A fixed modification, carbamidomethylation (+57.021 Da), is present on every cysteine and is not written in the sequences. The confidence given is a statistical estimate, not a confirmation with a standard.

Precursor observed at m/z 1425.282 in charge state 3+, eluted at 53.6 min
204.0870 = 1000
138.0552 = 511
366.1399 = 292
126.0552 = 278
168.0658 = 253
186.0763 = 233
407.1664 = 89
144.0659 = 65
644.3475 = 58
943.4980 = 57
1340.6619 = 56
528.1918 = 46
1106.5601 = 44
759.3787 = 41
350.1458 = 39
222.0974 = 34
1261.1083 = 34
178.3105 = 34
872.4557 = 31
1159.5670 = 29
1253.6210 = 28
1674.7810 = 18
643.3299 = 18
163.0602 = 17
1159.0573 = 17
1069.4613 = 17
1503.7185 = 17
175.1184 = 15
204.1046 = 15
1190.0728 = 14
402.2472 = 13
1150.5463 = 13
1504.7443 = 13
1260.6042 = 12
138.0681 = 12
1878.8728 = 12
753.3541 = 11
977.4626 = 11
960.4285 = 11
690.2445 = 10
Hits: {"GETLEIGNYSFYALDNQNLR plus an N-glycan near 1956 Da; its composition is open, taking the precursor as the M+1 isotope peak": "good"}
Observed mass: 4272.824 Da
Ion assignments:
y(1)+ +R 175.1184
y(3)+ +NL 402.2472
y(5)+ +NQ 644.3475
y(6)+ +D 759.3787
y(7)+ +L 872.4557
y(8)+ +A 943.4980
y(9)+ +Y 1106.5601
y(10)+ +F 1253.6210
y(11)+ +S 1340.6619
y(12)+ +Y 1503.7185
y(14)+ +GN 1674.7810
b(6)+ 643.3299
b(9)+ +GNY 977.4626
b(9)-NH3+ 960.4285
HexNAc fragment oxonium 138.0552
HexNAc fragment oxonium 144.0659
HexNAc-2H2O oxonium 168.0658
HexNAc-H2O oxonium 186.0763
HexNAc oxonium 204.0870
HexHexNAc oxonium 366.1399
Hex2HexNAc oxonium 528.1918
Y0++ 1159.0573
Y1++ 1260.6042
Y0++ M+1 1159.5670
Y1++ M+1 1261.1083

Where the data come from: Source organism: Homo sapiens. The study asks whether phenylalanine impairs insulin signalling by modifying the insulin receptor. FLAG-tagged insulin receptor was expressed in HepG2 cells grown without or with methyl-phenylalanine, immunoprecipitated and analysed by LC-MS/MS to detect phenylalanylation of lysine 1057/1079 of the receptor beta chain. Sample details: strain: HepG2; material: cells; genotype: ectopic expression of FLAG-tagged insulin receptor; extract: anti-FLAG immunoprecipitation of insulin receptor, on-bead trypsin digest. The proteins had been digested by trypsin. Mass spectrometer: Orbitrap Fusion Lumos. Fragmentation method: HCD.